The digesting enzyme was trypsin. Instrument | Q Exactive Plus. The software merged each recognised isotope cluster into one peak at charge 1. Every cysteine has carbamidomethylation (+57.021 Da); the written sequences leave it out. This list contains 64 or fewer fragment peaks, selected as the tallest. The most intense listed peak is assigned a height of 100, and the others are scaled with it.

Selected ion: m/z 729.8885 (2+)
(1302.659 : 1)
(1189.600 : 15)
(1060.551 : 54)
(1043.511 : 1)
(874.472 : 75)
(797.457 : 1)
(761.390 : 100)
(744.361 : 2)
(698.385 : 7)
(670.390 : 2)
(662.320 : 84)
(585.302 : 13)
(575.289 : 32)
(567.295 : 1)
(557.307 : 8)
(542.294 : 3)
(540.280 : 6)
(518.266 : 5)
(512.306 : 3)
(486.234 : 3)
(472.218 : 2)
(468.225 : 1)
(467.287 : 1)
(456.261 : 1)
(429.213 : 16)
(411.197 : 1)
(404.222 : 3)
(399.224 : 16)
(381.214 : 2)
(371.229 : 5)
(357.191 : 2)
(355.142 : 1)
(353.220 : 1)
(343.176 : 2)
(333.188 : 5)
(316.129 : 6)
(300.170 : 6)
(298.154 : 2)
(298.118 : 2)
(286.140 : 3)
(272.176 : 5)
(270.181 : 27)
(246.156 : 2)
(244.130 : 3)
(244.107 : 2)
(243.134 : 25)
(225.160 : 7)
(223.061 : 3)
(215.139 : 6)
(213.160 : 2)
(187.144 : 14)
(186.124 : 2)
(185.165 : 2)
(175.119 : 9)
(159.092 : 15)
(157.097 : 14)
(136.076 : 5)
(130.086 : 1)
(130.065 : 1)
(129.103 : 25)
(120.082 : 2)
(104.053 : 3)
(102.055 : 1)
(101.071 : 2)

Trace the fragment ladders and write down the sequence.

A neutral mass of 1457.762 Da follows from the precursor at m/z 729.8885 with charge 2+.

y series (read from the C-terminus; start 19.018, water plus a proton):
y1 175.119: +156.101 = R
y2 246.156: +71.037 = A
y3 333.188: +87.032 = S
y4 404.222: +71.034 = A
y5 518.266: +114.044 = N
y6 575.289: +57.023 = G
y7 662.320: +87.031 = S
y8 761.390: +99.070 = V
y9 874.472: +113.082 = L/I
y10 1060.551: +186.079 = W
y11 1189.600: +129.049 = E
MH+ - last y ion: 269.17 = possibly L/I + R (order not shown)

b-ion ladder, read starting at the N-terminus, from a single proton (1.007):
b(n) 157.097: +156.090 = possibly R, or G + V (order not shown)
b(n) 270.181: +113.084 = L/I
b(n) 399.224: +129.043 = E
b(n) 585.302: +186.078 = W
b(n) 698.385: +113.083 = L/I
b(n) 797.457: +99.072 = V

The steps fix <156.090>LEWLVSGNASAR, where a mass stands for residues that they leave open. Each L may be isoleucine.

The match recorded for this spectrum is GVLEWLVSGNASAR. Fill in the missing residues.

The gap of 156.090 is GV, calculated 156.090.
Whole peptide: calculated 1457.763 Da, measured 1457.762.

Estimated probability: 0.99
Marked peaks: {"imm E": 102.055, "a2": 129.103, "b2": 157.097, "imm W": 159.092, "y1": 175.119, "int(VL-CO)": 185.165, "int(VL)": 213.160, "int(LE-CO)": 215.139, "int(LE)": 243.134, "int(VSG)": 244.130, "y2": 246.156, "b3": 270.181, "int(WL-CO)": 272.176, "int(EW-H2O)": 298.118, "int(WL)": 300.170, "int(EW)": 316.129, "y3": 333.188, "a4": 371.229, "b4-H2O": 381.214, "b4": 399.224, "y4": 404.222, "int(LEW)": 429.213, "y5": 518.266, "int(LEWL)": 542.294, "a5": 557.307, "b5-H2O": 567.295, "y6": 575.289, "b5": 585.302, "y7": 662.320, "a6": 670.390, "b6": 698.385, "y8-NH3": 744.361, "y8": 761.390, "b7": 797.457, "y9": 874.472, "y10": 1060.551, "y11": 1189.600}